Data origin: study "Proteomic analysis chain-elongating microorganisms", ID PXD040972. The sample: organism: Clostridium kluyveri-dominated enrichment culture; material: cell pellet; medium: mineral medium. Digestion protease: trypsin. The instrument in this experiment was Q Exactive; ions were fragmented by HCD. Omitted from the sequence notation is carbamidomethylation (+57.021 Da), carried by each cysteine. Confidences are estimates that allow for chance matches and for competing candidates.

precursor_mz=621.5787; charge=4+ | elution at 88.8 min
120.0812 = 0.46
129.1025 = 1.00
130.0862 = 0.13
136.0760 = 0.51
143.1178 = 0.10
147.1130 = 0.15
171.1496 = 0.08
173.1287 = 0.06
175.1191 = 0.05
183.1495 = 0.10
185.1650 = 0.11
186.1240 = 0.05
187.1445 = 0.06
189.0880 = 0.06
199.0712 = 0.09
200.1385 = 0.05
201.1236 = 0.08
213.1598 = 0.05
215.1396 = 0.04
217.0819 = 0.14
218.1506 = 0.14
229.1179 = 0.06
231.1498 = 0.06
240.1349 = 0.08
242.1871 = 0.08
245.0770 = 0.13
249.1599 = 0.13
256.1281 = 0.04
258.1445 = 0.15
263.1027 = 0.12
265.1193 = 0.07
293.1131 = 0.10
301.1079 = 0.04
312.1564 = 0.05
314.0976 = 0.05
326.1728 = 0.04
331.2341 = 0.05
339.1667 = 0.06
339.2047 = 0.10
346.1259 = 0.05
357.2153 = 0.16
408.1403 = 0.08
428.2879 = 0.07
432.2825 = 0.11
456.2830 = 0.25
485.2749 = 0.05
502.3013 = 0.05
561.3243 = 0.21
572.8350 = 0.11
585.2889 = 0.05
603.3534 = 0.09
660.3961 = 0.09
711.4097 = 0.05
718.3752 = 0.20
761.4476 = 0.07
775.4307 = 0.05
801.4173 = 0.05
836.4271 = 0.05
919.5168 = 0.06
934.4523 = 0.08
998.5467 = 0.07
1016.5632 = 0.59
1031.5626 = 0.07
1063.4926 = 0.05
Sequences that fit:
  KEVVFDTDEYIKPGTTVETLAK, probability 99%
Chemical formula: C112H179N25O38; Calculated mass: 2482.2843 Da; Mass error: +0.6 ppm; Share of listed intensity explained: 84%; Bond coverage: 17 of 21; Observed mass: 2482.286 Da; Order not fixed by the main ion series: K1-E2, T7-D8, Y10-I11, G14-T15
Peak annotations:
120.0812 = 0.46 [Imm-F]
129.1025 = 1.00 [y1-18]
130.0862 = 0.13 [y1-17]
136.0760 = 0.51 [Imm-Y]
143.1178 = 0.10 [n/a]
147.1130 = 0.15 [y1]
171.1496 = 0.08 [n/a]
173.1287 = 0.06 [n/a]
175.1191 = 0.05 [n/a]
183.1495 = 0.10 [n/a]
185.1650 = 0.11 [n/a]
186.1240 = 0.05 [n/a]
187.1445 = 0.06 [int(TL-28)]
189.0880 = 0.06 [int(DT-28)]
199.0712 = 0.09 [int(DT-18)]
200.1385 = 0.05 [y2-18]
201.1236 = 0.08 [y2-17]
213.1598 = 0.05 [n/a]
215.1396 = 0.04 [int(TL)]
217.0819 = 0.14 [int(DT)]
218.1506 = 0.14 [y2]
229.1179 = 0.06 [int(EV)]
231.1498 = 0.06 [n/a]
240.1349 = 0.08 [b2-18]
242.1871 = 0.08 [int(IK)]
245.0770 = 0.13 [int(DE)]
249.1599 = 0.13 [n/a]
256.1281 = 0.04 [int(PGT)]
258.1445 = 0.15 [b2]
263.1027 = 0.12 [int(FD)]
265.1193 = 0.07 [int(EY-28)]
293.1131 = 0.10 [int(EY)]
301.1079 = 0.04 [n/a]
312.1564 = 0.05 [n/a]
314.0976 = 0.05 [n/a]
326.1728 = 0.04 [n/a]
331.2341 = 0.05 [y3]
339.1667 = 0.06 [n/a]
339.2047 = 0.10 [b3-18]
346.1259 = 0.05 [int(TDE)]
357.2153 = 0.16 [b3]
408.1403 = 0.08 [int(DEY)]
428.2879 = 0.07 [a4]
432.2825 = 0.11 [y4]
456.2830 = 0.25 [b4]
485.2749 = 0.05 [n/a]
502.3013 = 0.05 [int(YIKP)]
561.3243 = 0.21 [y5]
572.8350 = 0.11 [y11(2+)]
585.2889 = 0.05 [int(PGTTVE)]
603.3534 = 0.09 [b5]
660.3961 = 0.09 [y6]
711.4097 = 0.05 [n/a]
718.3752 = 0.20 [b6]
761.4476 = 0.07 [y7]
775.4307 = 0.05 [y14(2+)]
801.4173 = 0.05 [b7-18]
836.4271 = 0.05 [n/a]
919.5168 = 0.06 [y9]
934.4523 = 0.08 [b8]
998.5467 = 0.07 [y10-18]
1016.5632 = 0.59 [y10]
1031.5626 = 0.07 [n/a]
1063.4926 = 0.05 [b9]